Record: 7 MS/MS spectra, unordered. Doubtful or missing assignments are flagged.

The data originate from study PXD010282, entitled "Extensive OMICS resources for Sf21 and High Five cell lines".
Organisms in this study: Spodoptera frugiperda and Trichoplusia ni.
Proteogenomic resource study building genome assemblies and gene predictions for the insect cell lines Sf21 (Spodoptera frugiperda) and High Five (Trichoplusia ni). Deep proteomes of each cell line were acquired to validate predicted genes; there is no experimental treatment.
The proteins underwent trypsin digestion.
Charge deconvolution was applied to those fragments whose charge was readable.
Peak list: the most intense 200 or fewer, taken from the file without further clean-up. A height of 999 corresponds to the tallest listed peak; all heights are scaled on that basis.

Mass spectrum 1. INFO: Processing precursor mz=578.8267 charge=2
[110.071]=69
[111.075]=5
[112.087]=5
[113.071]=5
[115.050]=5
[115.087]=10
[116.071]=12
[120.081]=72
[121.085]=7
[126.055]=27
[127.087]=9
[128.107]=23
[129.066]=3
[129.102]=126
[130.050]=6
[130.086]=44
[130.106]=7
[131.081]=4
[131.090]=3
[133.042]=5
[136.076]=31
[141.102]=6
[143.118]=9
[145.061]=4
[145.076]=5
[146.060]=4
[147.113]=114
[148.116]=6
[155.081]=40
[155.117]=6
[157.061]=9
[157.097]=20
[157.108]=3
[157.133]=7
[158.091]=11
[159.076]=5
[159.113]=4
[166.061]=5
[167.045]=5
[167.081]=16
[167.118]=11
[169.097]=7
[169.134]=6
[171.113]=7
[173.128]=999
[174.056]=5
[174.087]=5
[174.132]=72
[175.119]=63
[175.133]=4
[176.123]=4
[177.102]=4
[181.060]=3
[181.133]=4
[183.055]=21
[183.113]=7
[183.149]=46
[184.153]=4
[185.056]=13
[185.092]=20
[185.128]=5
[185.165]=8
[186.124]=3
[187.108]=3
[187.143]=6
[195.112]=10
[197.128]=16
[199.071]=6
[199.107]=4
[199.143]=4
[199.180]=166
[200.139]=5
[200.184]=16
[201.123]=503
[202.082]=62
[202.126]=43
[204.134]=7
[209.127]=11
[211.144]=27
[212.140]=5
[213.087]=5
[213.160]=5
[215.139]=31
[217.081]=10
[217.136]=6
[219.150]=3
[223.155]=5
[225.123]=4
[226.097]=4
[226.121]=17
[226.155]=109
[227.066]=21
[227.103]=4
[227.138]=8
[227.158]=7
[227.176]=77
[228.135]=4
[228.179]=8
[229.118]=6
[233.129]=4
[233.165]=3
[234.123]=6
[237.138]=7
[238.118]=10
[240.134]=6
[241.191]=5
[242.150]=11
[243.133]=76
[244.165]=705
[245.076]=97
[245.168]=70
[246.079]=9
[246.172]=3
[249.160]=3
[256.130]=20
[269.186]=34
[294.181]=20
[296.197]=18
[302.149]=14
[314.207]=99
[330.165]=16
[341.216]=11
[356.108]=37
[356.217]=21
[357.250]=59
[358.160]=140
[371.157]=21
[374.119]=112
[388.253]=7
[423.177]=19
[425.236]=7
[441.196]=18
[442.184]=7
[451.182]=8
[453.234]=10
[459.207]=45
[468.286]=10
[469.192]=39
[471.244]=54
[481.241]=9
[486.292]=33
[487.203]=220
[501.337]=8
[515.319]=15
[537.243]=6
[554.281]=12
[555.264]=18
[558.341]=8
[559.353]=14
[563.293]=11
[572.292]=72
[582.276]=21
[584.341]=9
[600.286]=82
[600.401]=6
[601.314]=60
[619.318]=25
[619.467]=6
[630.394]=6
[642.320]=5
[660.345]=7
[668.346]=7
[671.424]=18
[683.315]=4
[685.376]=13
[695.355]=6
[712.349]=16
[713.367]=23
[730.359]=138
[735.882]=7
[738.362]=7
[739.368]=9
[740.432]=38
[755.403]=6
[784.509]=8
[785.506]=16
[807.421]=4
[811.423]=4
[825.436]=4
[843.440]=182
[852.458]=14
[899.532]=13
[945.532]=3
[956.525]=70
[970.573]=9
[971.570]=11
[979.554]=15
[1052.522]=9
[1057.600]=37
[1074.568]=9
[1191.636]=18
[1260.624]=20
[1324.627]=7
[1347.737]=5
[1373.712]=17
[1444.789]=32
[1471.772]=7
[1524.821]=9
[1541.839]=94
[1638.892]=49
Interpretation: SLILC(+57.02)IYFK
Probability correct: 75%
Measured neutral mass: 1155.639 Da
Fragment matches:
147.113 → y1
294.181 → y2
730.359 → y5
843.440 → y6
956.525 → y7
201.123 → b2
314.207 → b3
129.102 → y1-H2O
130.086 → y1-NH3
183.113 → b2-H2O
296.197 → b3-H2O
173.128 → a2
120.081 → immonium F
133.042 → immonium C(cam)
136.076 → immonium Y
121.085 → immonium F M+1
130.106 → y1-H2O M+1
131.090 → y1-NH3 M+1
148.116 → y1 M+1
174.132 → a2 M+1
202.126 → b2 M+1

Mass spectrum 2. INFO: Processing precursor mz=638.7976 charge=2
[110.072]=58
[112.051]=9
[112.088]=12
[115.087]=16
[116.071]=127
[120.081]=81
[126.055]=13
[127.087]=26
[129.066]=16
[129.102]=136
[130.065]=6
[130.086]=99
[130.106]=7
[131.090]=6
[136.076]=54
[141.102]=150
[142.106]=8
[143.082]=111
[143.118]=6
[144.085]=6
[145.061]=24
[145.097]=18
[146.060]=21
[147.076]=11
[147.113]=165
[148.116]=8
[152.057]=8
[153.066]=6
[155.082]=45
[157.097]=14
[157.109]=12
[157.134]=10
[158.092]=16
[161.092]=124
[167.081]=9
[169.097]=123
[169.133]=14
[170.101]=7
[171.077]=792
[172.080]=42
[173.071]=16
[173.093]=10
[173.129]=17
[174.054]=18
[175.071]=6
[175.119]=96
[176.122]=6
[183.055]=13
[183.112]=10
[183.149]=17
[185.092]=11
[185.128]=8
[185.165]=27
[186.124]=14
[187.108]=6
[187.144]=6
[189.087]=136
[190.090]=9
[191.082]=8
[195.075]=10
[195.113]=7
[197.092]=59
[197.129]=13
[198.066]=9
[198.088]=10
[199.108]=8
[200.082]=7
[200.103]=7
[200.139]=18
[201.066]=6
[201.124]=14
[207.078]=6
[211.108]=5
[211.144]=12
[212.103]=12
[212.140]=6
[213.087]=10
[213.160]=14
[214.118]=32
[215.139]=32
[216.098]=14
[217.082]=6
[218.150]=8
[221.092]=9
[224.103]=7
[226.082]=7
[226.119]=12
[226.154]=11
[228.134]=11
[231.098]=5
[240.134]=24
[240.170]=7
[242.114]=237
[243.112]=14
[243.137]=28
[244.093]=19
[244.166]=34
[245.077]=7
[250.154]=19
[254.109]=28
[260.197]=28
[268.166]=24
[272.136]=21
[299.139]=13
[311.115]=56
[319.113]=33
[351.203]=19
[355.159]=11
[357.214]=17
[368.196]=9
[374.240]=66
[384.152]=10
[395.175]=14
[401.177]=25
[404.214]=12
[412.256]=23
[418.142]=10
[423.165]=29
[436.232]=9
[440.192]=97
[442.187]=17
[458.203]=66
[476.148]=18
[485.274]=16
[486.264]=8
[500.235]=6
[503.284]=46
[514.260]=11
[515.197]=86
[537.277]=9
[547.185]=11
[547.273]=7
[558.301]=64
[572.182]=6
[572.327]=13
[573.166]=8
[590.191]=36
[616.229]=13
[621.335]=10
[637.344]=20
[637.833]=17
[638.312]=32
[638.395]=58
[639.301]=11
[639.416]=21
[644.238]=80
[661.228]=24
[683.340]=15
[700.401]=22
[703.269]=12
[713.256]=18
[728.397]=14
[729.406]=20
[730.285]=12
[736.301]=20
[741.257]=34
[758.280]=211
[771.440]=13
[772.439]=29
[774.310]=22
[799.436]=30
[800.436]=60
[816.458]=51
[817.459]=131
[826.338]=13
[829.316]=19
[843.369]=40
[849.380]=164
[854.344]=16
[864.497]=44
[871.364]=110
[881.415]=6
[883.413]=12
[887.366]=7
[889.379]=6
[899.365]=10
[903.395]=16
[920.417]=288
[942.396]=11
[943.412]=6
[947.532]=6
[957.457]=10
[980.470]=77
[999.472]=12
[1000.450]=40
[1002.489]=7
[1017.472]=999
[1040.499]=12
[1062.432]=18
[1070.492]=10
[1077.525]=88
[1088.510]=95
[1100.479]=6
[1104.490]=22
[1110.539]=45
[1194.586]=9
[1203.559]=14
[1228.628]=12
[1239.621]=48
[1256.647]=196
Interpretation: unassigned
Measured neutral mass: 1275.581 Da

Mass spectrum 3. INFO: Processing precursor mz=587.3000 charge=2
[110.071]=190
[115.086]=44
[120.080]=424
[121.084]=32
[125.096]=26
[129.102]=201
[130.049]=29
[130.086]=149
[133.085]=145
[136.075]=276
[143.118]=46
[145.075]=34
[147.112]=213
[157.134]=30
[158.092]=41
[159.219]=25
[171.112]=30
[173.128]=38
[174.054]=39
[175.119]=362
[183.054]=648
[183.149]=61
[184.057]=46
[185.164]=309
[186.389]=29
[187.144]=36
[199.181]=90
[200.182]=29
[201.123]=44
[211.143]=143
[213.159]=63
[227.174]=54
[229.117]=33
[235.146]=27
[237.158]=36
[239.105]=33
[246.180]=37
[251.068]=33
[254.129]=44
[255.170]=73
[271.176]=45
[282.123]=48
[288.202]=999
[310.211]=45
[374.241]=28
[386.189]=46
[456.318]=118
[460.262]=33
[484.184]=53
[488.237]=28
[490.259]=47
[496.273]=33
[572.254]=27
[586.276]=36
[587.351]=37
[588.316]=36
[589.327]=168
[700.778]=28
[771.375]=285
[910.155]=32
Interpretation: not identified
Measured neutral mass: 1172.585 Da

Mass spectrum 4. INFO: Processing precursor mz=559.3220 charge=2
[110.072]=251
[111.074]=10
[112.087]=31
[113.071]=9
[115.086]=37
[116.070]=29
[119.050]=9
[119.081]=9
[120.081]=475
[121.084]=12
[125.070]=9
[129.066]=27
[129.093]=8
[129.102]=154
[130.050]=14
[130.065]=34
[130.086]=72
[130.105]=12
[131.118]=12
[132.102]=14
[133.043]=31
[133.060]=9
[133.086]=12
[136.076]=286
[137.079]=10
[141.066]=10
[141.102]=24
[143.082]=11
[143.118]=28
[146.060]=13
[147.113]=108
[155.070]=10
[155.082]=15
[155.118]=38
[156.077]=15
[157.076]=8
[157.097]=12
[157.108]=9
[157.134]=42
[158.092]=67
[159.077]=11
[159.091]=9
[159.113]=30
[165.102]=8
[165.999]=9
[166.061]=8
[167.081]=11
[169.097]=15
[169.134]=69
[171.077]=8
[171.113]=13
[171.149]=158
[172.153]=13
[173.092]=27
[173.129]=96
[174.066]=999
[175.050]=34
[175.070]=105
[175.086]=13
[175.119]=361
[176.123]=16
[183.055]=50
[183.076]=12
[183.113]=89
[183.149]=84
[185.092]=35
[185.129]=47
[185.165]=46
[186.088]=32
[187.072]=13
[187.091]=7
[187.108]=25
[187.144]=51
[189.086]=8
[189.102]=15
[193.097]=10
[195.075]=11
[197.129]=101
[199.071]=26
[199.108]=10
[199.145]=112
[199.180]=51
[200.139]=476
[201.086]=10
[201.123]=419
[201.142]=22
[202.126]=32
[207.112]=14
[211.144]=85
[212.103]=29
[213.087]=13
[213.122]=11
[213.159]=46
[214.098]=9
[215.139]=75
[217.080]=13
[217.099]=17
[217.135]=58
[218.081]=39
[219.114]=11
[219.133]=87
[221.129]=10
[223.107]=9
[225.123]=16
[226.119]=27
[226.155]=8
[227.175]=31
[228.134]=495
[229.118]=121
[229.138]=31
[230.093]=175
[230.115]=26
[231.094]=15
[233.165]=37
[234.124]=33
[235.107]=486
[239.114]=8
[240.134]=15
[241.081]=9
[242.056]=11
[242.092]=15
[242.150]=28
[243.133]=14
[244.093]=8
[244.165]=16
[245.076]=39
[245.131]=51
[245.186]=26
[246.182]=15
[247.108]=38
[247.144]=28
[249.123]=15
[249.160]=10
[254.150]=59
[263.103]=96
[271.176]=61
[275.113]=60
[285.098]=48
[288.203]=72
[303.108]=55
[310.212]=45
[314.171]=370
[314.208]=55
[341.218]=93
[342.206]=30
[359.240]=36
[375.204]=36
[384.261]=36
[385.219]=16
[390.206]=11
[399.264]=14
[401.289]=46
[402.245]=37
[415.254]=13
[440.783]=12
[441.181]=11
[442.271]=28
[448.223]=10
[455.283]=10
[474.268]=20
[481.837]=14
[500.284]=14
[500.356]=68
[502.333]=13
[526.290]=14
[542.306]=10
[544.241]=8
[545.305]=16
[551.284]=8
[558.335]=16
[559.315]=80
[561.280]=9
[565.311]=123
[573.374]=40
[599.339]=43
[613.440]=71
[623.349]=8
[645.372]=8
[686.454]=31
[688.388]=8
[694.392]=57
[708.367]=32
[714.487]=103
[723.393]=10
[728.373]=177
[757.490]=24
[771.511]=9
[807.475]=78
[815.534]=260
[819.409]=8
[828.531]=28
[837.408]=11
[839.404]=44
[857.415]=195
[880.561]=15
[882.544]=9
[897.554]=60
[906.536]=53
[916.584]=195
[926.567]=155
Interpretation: no peptide assigned
Measured neutral mass: 1116.629 Da

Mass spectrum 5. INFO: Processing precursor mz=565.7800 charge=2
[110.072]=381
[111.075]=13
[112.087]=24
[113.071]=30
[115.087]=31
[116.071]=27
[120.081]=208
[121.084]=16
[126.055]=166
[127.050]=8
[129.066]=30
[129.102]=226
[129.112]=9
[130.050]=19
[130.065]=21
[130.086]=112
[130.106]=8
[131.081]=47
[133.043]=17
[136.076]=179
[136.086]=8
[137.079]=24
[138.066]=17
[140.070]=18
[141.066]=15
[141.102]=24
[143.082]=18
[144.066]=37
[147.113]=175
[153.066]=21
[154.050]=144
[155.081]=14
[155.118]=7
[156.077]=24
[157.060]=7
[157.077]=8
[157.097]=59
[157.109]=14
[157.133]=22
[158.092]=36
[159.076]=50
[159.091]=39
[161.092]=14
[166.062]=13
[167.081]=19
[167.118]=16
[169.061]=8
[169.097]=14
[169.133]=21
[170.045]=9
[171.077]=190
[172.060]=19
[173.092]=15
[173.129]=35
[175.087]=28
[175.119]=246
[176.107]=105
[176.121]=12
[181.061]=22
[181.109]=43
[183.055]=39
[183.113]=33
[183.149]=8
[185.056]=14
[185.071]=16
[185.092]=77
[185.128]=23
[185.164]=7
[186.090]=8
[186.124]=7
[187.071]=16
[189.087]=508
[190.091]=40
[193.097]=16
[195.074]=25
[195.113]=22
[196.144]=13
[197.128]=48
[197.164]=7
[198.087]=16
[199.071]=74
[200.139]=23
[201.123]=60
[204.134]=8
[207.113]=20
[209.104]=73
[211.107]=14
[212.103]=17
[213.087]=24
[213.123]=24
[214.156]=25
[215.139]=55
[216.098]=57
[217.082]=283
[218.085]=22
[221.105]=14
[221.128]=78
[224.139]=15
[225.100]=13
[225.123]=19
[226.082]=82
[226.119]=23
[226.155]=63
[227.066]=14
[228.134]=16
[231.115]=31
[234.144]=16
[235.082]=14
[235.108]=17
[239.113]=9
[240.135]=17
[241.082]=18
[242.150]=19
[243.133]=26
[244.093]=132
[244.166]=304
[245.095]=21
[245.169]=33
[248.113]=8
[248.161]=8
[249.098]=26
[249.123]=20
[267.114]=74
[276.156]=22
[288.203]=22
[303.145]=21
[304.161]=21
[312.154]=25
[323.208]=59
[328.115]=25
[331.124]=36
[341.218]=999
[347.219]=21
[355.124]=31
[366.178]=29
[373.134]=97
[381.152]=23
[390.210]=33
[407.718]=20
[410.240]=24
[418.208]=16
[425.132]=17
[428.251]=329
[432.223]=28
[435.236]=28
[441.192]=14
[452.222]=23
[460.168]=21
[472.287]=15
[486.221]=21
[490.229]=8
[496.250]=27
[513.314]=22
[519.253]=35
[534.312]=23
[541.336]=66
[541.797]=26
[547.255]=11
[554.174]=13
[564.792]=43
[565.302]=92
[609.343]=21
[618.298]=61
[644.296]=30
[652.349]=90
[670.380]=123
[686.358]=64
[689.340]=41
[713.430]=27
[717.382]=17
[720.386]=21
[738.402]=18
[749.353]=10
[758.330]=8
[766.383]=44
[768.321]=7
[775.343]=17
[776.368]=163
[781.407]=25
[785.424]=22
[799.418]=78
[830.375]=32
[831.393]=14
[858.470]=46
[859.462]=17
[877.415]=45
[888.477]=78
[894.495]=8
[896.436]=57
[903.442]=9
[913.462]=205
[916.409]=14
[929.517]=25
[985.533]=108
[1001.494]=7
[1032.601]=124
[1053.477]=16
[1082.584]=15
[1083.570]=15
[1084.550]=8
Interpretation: no reliable match
Measured neutral mass: 1129.545 Da

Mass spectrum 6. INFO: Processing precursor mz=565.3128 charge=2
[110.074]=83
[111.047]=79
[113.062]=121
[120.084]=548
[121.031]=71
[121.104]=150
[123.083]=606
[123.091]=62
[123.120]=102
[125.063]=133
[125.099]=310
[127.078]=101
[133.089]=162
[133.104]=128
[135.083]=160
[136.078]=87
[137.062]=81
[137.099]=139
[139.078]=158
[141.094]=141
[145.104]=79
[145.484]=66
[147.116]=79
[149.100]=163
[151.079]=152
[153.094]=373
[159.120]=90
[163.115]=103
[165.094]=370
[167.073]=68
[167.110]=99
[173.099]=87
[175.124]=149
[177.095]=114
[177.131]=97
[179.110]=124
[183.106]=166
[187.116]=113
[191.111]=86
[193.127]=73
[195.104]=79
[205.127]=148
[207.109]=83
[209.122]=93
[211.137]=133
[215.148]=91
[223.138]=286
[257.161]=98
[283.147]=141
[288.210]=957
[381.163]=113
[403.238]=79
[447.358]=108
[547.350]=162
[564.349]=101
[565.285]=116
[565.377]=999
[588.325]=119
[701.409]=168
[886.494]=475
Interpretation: SRQGLNGNKR
Probability correct: 65%
Measured neutral mass: 1128.611 Da
Fragment matches:
588.325 → y5
701.409 → y6
886.494 → y8

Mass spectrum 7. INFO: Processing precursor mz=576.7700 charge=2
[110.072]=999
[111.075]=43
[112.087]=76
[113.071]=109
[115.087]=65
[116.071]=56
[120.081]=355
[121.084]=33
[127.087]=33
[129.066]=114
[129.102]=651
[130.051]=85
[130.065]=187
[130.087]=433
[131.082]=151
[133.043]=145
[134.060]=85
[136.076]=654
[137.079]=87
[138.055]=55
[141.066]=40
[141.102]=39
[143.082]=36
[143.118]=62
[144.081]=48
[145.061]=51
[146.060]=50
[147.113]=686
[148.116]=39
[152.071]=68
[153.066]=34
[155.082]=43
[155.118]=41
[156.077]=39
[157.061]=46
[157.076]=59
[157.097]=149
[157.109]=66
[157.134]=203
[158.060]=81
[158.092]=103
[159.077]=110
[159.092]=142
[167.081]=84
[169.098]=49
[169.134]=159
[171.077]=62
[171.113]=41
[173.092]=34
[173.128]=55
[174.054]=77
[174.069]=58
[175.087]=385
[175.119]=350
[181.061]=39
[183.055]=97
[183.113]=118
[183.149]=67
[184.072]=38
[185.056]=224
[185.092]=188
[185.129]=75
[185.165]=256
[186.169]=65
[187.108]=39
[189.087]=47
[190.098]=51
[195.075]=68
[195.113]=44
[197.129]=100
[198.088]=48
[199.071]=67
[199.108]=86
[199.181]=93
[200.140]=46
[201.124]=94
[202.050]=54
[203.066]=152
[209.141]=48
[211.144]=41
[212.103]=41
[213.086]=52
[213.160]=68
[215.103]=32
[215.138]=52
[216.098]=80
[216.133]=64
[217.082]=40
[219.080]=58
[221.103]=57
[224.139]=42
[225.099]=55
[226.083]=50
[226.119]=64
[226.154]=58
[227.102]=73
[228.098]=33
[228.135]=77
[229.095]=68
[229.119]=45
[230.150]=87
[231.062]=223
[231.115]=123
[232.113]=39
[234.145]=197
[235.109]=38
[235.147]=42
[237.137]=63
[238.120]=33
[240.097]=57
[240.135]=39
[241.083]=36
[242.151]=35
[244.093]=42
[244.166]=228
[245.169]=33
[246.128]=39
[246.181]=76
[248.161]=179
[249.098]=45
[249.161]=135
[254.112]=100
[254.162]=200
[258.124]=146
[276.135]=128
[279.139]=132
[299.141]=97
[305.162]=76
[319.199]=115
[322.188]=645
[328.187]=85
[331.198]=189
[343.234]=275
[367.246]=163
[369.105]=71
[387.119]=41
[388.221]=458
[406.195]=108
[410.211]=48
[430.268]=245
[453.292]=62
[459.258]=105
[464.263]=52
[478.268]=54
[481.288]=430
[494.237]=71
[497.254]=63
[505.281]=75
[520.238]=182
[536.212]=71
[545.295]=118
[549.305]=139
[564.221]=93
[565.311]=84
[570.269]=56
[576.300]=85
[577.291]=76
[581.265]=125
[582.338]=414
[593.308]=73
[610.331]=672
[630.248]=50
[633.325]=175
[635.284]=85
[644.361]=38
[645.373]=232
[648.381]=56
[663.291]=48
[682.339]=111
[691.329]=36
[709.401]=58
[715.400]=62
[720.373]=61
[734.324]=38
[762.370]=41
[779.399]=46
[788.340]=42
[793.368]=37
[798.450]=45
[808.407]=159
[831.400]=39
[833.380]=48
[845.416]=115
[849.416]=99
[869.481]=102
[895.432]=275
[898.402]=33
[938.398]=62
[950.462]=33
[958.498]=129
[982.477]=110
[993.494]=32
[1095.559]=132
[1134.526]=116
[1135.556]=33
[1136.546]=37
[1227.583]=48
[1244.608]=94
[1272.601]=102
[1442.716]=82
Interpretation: no confident match
Measured neutral mass: 1151.525 Da